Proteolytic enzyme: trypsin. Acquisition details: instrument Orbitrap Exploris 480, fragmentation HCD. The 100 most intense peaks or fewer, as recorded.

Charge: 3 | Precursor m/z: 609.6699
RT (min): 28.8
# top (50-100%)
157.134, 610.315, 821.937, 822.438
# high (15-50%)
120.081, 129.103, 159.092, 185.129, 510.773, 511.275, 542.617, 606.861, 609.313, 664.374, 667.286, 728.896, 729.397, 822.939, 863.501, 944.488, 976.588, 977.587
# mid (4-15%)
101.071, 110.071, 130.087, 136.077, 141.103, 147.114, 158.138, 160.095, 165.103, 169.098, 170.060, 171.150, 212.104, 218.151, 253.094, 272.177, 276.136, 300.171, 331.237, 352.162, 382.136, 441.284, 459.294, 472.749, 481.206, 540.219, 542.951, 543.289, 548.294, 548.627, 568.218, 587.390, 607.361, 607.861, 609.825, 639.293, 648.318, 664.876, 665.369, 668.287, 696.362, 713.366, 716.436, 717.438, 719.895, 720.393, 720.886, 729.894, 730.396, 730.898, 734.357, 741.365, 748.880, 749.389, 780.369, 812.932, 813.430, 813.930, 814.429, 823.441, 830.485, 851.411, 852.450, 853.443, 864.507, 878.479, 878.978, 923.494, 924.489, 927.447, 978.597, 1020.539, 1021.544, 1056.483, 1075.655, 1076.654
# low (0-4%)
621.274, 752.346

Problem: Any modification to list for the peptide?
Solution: No modification to report.

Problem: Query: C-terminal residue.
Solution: Lysine, K.

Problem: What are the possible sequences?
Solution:
1) ALWEDHVLFEKQLAK (prob. 99%)

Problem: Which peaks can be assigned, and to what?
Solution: 101.071 = imm(Q), 110.071 = imm(H), 120.081 = imm(F), 129.103 = y1-18, 130.087 = y1-17, 147.114 = y1, 157.134 = a2, 158.138 = a2 13C, 159.092 = imm(W), 160.095 = imm(W) 13C, 185.129 = b2, 218.151 = y2, 253.094 = DH internal, 272.177 = LW-28 internal, 300.171 = LW internal, 331.237 = y3, 352.162 = DHV internal, 382.136 = EDH internal, 441.284 = y4-18, 459.294 = y4, 481.206 = EDHV internal, 548.294 = y13(3+), 548.627 = y13(3+) 13C, 568.218 = WEDH internal, 587.390 = y5, 606.861 = y10(2+), 607.361 = y10(2+) 13C, 607.861 = y10(2+) 13C2, 664.374 = y11(2+), 664.876 = y11(2+) 13C, 716.436 = y6, 717.438 = y6 13C, 719.895 = y12-18(2+), 720.393 = y12-18(2+) 13C, 728.896 = y12(2+), 729.397 = y12(2+) 13C, 729.894 = y12(2+) 13C2, 730.396 = y12(2+) 13C3, 748.880 = b12(2+), 752.346 = b6, 812.932 = y13-18(2+), 813.430 = y13-17(2+), 813.930 = y13-17(2+) 13C, 814.429 = y13-17(2+) 13C2, 821.937 = y13(2+), 822.438 = y13(2+) 13C, 822.939 = y13(2+) 13C2, 823.441 = y13(2+) 13C3, 851.411 = b7, 863.501 = y7, 864.507 = y7 13C, 878.479 = y14(2+), 878.978 = y14(2+) 13C, 976.588 = y8, 977.587 = y8 13C, 978.597 = y8 13C2, 1075.655 = y9, 1076.654 = y9 13C